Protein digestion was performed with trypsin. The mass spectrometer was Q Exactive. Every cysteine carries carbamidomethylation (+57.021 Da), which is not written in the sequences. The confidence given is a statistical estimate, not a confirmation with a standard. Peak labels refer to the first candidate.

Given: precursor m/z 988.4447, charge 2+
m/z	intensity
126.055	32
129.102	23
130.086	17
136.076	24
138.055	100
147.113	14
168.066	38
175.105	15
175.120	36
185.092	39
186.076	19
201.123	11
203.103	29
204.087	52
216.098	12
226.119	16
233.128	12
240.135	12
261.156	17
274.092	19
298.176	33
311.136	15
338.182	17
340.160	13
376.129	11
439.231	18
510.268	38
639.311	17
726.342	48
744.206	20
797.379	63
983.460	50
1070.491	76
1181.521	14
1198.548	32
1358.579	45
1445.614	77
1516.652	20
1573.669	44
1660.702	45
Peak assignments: 175.120 = y1 | 338.182 = y2 | 439.231 = y3 | 510.268 = y4 | 639.311 = y5 | 726.342 = y6 | 797.379 = y7 | 983.460 = y8 | 1070.491 = y9 | 1198.548 = y10 | 1358.579 = y11 | 1445.614 = y12 | 1516.652 = y13 | 1573.669 = y14 | 1660.702 = y15 | 203.103 = b2 | 1181.521 = y10-NH3 | 185.092 = b2-H2O | 298.176 = b3-H2O | 201.123 = internal LS | 216.098 = internal QS | 376.129 = internal SCQ | 136.076 = Imm-Y
Top hit: TTLSGASCQSWASEATYR
Chance of being right: 99%
Alternative assignments: none close
Modified residues: only the fixed ones
Theoretical neutral mass: 1974.8742 Da
Share of listed intensity explained: 65%
Cleavages seen: 16 of 17